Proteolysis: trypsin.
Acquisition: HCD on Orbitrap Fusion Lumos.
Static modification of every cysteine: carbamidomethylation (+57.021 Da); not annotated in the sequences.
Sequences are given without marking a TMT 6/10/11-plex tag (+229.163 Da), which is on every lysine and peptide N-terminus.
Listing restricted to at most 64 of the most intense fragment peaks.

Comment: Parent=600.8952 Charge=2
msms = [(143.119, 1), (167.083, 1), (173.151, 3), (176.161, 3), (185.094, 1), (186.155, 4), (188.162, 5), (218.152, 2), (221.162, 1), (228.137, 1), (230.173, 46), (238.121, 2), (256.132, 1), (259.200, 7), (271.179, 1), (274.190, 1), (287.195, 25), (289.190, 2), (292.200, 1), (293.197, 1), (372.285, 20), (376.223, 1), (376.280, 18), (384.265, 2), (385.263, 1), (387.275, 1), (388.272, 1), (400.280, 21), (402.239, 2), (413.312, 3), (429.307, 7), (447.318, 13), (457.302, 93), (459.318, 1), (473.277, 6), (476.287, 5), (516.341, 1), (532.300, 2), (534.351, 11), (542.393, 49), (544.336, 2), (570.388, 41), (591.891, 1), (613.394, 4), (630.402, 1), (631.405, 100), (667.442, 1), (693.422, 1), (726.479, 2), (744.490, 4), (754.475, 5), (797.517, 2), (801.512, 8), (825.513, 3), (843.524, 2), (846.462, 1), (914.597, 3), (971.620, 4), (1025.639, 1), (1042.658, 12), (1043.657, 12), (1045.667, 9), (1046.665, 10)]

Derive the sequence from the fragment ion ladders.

Precursor (2+) at m/z 600.8952: neutral mass 1199.776 Da.

The y-ion series, read from the C-terminus, with a start of 19.018 (water plus a proton):
y1 376.280: +357.262 = K(+229.16)
y2 447.318: +71.038 = A
y3 534.351: +87.033 = S
y4 631.405: +97.054 = P
y5 744.490: +113.085 = L/I
y6 801.512: +57.022 = G
y7 914.597: +113.085 = L/I
How far from the last y ion to MH+? 286.19 = G with the terminal +229.16

Stepping through the b ions from the N-terminus, beginning from a proton (1.007):
b1 287.195: +286.188 = G with the terminal +229.16
b2 400.280: +113.085 = L/I
b3 457.302: +57.022 = G
b4 570.388: +113.086 = L/I
b5 667.442: +97.054 = P
b6 754.475: +87.033 = S
b7 825.513: +71.038 = A
Going from the last b ion to the whole peptide (MH+ minus water): 357.26 = K(+229.16)

The matched sequence, GLGIPSAK, has a theoretical mass of 1199.764 Da. The ladders do not distinguish L from I.

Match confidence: 0.99
Peak labels: 376.280 = y1 +K, 447.318 = y2 +A, 534.351 = y3 +S, 631.405 = y4 +P, 744.490 = y5 +I, 801.512 = y6 +G, 914.597 = y7 +L, 287.195 = b1 +G, 400.280 = b2 +L, 457.302 = b3 +G, 570.388 = b4 +I, 667.442 = b5 +P, 754.475 = b6 +S, 825.513 = b7 +A, 516.341 = y3-H2O, 613.394 = y4-H2O, 726.479 = y5-H2O, 259.200 = a1, 372.285 = a2, 429.307 = a3, 542.393 = a4, 797.517 = a7, 591.891 = precursor-H2O++, 167.083 = internal-PS-H2O, 185.094 = internal-PS, 238.121 = internal-PSA-H2O, 256.132 = internal-PSA, 230.173 = tag ion